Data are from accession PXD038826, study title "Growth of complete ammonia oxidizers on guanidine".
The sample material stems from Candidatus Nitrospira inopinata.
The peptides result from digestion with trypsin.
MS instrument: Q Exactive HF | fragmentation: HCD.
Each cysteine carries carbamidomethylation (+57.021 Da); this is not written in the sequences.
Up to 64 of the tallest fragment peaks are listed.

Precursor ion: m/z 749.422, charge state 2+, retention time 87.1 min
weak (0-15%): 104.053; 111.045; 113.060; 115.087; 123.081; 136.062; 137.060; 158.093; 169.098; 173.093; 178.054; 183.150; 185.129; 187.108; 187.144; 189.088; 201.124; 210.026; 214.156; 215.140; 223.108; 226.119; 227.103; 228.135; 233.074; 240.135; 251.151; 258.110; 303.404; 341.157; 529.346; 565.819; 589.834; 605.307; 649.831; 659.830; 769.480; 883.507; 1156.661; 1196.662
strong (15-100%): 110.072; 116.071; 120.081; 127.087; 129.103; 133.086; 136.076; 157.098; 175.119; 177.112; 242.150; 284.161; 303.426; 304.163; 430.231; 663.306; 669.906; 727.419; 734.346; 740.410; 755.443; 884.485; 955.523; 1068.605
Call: STLQIAEPAVIAER - 0.99
Modified residues: none | Molecular formula: C65H112N18O22 | Theoretical neutral mass: 1496.8199 Da | Bond coverage: 8 of 13 | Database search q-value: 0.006 | Protein: Anhydro-N-acetylmuramic acid kinase (anmK, A0A0S4KUR9) | Position in protein: 117-130 | Protein's organism: Candidatus Nitrospira | Observed mass: 1496.829 Da | Order not shown by the fragments: S1-T2, P8-A12
Annotation: 158.093 y1-17 | 175.119 y1 | 189.088 b2 | 284.161 b3-18 | 304.163 y2 | 430.231 b4 | 589.834 y11-18(2+) | 740.410 prec-18(2+) | 755.443 y7 | 884.485 y8 | 955.523 y9 | 1068.605 y10 | 1196.662 y11